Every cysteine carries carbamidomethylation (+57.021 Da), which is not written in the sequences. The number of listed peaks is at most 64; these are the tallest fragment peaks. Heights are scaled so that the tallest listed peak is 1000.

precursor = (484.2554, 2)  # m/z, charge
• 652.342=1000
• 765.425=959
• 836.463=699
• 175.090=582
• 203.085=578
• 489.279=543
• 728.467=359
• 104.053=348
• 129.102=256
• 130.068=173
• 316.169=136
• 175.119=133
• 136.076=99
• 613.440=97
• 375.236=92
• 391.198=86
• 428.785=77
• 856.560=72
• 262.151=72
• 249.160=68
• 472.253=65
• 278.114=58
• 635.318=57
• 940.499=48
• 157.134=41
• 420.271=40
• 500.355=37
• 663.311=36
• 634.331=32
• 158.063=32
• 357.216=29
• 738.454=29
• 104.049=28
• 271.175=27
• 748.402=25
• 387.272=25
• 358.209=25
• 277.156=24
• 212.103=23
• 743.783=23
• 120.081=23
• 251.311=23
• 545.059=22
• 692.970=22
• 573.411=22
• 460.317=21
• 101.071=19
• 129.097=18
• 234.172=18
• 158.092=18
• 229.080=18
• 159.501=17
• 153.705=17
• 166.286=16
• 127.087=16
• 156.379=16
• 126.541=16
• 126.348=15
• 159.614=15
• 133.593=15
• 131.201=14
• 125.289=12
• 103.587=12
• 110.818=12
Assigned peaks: y1 175.119, y2 262.151, y3 375.236, y4 489.279, y5 652.342, y6 765.425, y7 836.463, b2 203.085, b3 316.169, y1-NH3 158.092, y3-NH3 358.209, y4-NH3 472.253, y5-H2O 634.331, y5-NH3 635.318, y6-NH3 748.402, a2 175.090, int LY-CO 249.160, int LY 277.156, int YN 278.114, int LYN 391.198, immonium M 104.053, immonium Y 136.076
Assignment: MALYNLSR (prob. 0.99)
PTMs: none
Formula: C42H70N12O12S
Theoretical neutral mass: 966.4957 Da
Precursor mass error: +0.6 ppm
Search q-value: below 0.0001
Source protein: Hypothetical lipoprotein (Fjoh_1351, A5FK82)
Location: 167-174
Protein's organism: Flavobacterium johnsoniae
Stretches of unproven order: none

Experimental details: Material from Flavobacterium johnsoniae UW101 was analysed. Recorded for this sample: strain: UW101; extract: SDS-PAGE gel bands, trypsin digest. Proteolysis: trypsin. MS instrument: Orbitrap Fusion Lumos.